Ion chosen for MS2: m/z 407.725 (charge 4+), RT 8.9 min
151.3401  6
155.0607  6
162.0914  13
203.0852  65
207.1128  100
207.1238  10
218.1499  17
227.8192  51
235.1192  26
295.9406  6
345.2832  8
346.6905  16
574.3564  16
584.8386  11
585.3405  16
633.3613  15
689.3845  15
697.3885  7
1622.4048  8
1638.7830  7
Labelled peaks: 218.1499 [y2]; 574.3564 [y6]; 689.3845 [y7]; 584.8386 [y11^2]; 633.3613 [y12^2]; 697.3885 [y14^2]; 207.1128 [a2]; 207.1238 [internal PH-28]; 235.1192 [internal PH]
Candidate: SFGAPHITKDGVTVAK - fairly high
Formula: C73H118N20O22
Calculated monoisotopic mass: 1626.8730 Da
Share of listed intensity explained: 52%
Bond coverage: 6 of 15
Measured neutral mass: 1626.871 Da
Stretches of unproven order: S1-F2, G3-A4, H6-K9, G11-V14, A15-K16

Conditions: Cleaved with trypsin. Instrument: Orbitrap Exploris 240.